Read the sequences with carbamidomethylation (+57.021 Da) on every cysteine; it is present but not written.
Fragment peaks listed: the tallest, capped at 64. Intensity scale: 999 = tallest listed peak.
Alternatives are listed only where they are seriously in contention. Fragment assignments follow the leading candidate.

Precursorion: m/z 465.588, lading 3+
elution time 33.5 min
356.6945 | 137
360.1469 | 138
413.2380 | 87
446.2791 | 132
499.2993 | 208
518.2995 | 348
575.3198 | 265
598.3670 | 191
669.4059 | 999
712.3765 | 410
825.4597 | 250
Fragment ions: 446.28 = y4; 575.32 = y5 +E; 712.38 = y6 +H; 356.69 = y6++; 825.46 = y7 +L; 413.24 = y7++; 518.30 = y9++ +PL
Likeliest peptide: PFDPLLHEAISR - high, 90%
Modifications: none
Cleavages seen: 5 of 11
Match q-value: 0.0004
Neutral mass: 1393.742 Da
Order not fixed by the main ion series: P1-D3, P4-L5, A9-R12

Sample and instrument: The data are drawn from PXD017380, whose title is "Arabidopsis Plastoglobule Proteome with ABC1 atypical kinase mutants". Species: Arabidopsis thaliana. The sample: strain: Col-0; time: 2.5 weeks growth; medium: soil, 16 hour photoperiod. Proteins were cut into peptides with trypsin. Source instrument: Q Exactive.